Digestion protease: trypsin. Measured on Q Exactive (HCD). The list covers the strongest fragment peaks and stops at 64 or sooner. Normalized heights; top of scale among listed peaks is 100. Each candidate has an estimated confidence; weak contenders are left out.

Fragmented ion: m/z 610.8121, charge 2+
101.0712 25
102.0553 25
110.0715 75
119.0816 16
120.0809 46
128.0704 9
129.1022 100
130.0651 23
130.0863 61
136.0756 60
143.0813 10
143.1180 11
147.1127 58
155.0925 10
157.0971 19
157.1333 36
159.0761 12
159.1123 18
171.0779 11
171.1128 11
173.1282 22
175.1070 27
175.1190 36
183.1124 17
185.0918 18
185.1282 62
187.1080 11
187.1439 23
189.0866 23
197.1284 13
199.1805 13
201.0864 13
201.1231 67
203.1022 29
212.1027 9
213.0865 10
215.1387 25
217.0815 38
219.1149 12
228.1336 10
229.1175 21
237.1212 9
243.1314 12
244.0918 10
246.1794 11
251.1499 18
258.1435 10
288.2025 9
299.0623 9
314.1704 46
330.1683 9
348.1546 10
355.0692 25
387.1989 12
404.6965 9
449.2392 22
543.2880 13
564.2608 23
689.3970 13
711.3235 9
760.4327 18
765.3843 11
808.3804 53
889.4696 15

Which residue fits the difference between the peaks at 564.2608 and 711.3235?
A residue mass of 147.0684, that of phenylalanine (F), matches the observed gap of 147.0627.

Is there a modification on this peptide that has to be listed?
Yes, this peptide has deamidation on N7.

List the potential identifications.
IAEVPFN[Deamidated]STNK
Estimated probability: 0.85
Next best: IAEVPFNSTN[Deamidated]K 0.15

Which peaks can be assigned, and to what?
102.0553	Imm-E
120.0809	Imm-F
129.1022	y1-H2O+
130.0863	y1-NH3+
147.1127	y1+
157.1333	a2+
185.1282	b2+
314.1704	b3+
404.6965	y7++
449.2392	y4+
564.2608	y5+
711.3235	y6+
808.3804	y7+

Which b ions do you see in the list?
b2 and b3.

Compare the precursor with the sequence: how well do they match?
Theory gives m/z 610.8115; the error is then +1.0 ppm.

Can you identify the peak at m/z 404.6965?
m/z 404.6965 corresponds to y7++, i.e. the last 7 residues (PFNSTNK), charge 2+.